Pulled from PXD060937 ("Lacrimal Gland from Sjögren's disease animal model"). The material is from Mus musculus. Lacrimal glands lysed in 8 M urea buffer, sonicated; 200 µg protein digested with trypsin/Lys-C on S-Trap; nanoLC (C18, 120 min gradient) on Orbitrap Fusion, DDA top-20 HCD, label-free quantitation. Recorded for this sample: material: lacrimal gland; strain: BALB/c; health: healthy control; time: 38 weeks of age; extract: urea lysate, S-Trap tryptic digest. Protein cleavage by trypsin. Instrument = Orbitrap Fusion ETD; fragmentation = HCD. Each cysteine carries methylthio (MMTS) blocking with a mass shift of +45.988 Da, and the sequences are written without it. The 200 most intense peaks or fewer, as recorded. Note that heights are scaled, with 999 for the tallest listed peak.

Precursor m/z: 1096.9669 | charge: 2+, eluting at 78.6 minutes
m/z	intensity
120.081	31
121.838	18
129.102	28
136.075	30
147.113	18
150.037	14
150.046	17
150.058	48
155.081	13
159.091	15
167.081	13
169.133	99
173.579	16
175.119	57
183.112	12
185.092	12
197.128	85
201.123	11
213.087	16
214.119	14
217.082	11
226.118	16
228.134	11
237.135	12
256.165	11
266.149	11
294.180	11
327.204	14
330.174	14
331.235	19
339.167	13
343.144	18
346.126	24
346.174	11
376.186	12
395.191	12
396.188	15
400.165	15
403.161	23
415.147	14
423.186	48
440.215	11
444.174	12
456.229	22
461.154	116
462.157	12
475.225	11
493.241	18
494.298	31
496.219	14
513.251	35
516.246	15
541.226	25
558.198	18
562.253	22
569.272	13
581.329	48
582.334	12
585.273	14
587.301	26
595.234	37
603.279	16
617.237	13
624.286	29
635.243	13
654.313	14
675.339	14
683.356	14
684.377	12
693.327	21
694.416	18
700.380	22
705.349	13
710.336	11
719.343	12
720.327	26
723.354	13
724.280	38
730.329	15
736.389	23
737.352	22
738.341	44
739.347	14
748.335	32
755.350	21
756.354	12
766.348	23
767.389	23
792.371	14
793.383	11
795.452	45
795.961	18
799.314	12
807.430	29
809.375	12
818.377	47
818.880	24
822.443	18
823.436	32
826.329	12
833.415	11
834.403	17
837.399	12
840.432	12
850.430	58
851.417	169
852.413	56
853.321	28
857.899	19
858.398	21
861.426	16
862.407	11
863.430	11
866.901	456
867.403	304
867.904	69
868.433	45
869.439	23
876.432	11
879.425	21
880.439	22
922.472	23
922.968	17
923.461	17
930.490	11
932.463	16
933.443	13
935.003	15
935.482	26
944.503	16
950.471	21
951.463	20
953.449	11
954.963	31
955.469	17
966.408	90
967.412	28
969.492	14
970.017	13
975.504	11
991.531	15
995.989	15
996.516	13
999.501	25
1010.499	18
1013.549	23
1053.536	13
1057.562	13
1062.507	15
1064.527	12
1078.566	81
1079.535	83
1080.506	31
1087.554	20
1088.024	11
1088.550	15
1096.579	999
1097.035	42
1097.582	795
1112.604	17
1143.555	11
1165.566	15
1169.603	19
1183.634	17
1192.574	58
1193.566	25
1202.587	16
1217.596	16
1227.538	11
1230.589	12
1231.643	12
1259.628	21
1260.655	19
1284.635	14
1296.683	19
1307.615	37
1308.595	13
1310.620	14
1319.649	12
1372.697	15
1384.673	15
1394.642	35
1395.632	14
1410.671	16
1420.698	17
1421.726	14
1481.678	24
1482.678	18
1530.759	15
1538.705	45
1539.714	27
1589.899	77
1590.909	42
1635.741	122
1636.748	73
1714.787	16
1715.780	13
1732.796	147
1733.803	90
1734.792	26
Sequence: PVCDPPGSSDLILEEGDCVR
Est. probability: 99%
Modifications: only the fixed ones
Precursor mass error: -3.0 ppm
Intensity explained: 33%
Backbone bonds with an ion: 15 of 19
From protein: Carbohydrate sulfotransferase 1 (Chst1, Q9EQC0)
Species: Mus musculus
Measured neutral mass: 2191.919 Da
Fragment assignments: y16++ 866.901, y16++ M+1 867.403, y16 1732.796, y15 1635.741, b4 461.154, a2 169.133, y8 966.408, y16 M+1 1733.803, b2 197.128, y15 M+1 1636.748, y16++ M+2 867.904, y10 1192.574, y1 175.119, y3 423.186, y15++ 818.377, y14 1538.705, y6 724.280, y5 595.234, y11 1307.615, y12 1394.642, y7 853.321, y8 M+1 967.412, y14 M+1 1539.714, y16 M+2 1734.792, internal-PPGSSD 541.226, b3 346.126, y13 1481.678, y15++ M+1 818.880, y16-H2O++ M+1 858.398, y16-H2O++ 857.899, y13 M+1 1482.678, y16-H2O 1714.787, internal-DP 213.087, y11++ 654.313, y16-H2O M+1 1715.780, internal-PG 155.081, internal-PPGS 339.167, b4 M+1 462.157, internal-PGSSD 444.174, b8 799.314, y15-H2O++ 809.375, internal-DP-CO 185.092, b12 1227.538